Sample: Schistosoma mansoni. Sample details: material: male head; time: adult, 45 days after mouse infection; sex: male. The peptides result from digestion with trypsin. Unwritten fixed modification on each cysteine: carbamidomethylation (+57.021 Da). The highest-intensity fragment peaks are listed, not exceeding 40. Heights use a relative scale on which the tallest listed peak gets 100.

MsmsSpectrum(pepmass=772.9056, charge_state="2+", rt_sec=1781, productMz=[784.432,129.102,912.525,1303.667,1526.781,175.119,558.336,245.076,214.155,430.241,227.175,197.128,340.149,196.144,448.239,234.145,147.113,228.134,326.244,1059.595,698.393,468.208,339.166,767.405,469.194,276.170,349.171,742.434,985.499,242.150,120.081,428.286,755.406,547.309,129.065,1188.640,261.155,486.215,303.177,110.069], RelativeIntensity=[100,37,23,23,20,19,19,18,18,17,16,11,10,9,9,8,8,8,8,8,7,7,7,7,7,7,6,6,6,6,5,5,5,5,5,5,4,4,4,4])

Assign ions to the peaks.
[(120.081, "immonium F"), (175.119, "y1"), (214.155, "a2"), (242.150, "b2"), (245.076, "DE internal"), (276.170, "FK internal"), (339.166, "b3-H2O"), (340.149, "b3-NH3"), (430.241, "y4"), (468.208, "b4-H2O"), (469.194, "b4-NH3"), (486.215, "b4"), (558.336, "y5"), (767.405, "y7-NH3"), (784.432, "y7"), (912.525, "y8"), (1059.595, "y9"), (1188.640, "y10"), (1303.667, "y11")]

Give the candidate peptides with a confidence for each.
QIDEFKPEKPASR
ID confidence: 0.99

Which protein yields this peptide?
Putative dynactin subunit (A0A3Q0KGS9), residues 179 to 191.

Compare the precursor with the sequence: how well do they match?
We calculate m/z 772.9070, so the error is -1.8 ppm.

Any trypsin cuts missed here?
Missed sites: 0.